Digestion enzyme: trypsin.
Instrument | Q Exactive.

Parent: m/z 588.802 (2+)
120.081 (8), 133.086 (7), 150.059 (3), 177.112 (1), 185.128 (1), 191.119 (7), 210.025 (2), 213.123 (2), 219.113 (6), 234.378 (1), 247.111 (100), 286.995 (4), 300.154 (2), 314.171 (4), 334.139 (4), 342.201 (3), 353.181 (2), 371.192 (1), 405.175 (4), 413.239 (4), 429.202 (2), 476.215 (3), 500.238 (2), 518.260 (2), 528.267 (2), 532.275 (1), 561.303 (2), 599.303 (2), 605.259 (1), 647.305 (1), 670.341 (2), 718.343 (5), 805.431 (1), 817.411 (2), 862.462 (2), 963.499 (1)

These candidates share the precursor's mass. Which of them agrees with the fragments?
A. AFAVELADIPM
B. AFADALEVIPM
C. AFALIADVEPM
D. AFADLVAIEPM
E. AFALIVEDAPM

B

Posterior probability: 0.98
Labelled peaks: immonium F 120.081, y(1) 150.059, int AL 185.128, a(2) 191.119, b(2) 219.113, y(2) 247.111, int DAL 300.154, int ALE 314.171, int FAD 334.139, int LEV 342.201, int ADAL 371.192, b(4) 405.175, int ALEV 413.239, int DALE 429.202, b(5) 476.215, b(7) 718.343, b(8) 817.411